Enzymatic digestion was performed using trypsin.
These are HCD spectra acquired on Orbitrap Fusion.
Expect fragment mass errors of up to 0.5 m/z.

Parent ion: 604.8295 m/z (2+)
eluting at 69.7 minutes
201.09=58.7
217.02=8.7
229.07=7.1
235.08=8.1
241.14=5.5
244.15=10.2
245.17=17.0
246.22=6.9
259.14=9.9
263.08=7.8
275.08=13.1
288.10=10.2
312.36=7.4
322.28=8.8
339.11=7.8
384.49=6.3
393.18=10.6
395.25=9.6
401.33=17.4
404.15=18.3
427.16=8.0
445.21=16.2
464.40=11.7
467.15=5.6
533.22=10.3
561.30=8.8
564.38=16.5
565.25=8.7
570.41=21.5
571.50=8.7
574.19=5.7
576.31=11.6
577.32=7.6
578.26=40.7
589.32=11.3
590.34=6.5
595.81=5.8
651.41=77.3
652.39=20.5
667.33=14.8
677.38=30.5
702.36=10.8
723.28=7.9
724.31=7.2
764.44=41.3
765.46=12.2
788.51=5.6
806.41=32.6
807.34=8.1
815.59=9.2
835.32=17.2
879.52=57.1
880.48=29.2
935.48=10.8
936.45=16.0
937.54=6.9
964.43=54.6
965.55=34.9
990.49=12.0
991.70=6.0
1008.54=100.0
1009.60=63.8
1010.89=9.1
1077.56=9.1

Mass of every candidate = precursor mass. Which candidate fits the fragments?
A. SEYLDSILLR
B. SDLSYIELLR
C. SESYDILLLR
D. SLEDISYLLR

Option D. Totals of matched b and y ions: 4 for A, 6 for B, 5 for C and 10 for D.

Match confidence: 99%
Labelled peaks:
288.10  y2
401.33  y3
564.38  y4
651.41  y5
764.44  y6
879.52  y7
1008.54  y8
561.30  y9²⁺
201.09  b2
445.21  b4
427.16  b4-H2O
595.81  precursor-H2O²⁺
652.39  y5 isotope
765.46  y6 isotope
880.48  y7 isotope
1009.60  y8 isotope